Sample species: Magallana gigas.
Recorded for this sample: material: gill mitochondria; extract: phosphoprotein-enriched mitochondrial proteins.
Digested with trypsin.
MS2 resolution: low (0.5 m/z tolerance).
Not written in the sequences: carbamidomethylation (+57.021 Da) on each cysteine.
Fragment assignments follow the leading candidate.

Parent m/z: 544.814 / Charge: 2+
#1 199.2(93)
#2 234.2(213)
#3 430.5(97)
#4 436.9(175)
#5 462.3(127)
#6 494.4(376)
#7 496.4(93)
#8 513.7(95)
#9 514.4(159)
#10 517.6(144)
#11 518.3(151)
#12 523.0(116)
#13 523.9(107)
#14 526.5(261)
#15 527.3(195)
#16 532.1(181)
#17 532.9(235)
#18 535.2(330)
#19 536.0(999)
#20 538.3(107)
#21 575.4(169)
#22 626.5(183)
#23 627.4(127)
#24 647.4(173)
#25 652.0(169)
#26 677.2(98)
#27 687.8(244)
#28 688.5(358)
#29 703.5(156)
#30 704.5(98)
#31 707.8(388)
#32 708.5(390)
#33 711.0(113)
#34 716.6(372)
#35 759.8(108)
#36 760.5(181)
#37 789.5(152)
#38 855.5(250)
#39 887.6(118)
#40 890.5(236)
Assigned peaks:
  234.2 y2 +SK
  462.3 y4 +LD
  575.4 y5 +L
  688.5 y6 +I
  789.5 y7 +T
  890.5 y8 +T
  494.4 y9++ +P
  199.2 b2 +TP
  514.4 b5 +TTI
  855.5 b8 +LLD
  496.4 b5-H2O
  536.0 parent-H2O++
Proposed sequence: TPTTILLDSK
Estimated confidence: 99%
Theoretical neutral mass: 1087.6125 Da
Matched intensity: 39%
Bond coverage: 7 of 9
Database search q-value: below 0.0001
Precursor neutral mass: 1087.613 Da
Order taken from the database: L7-D8, S9-K10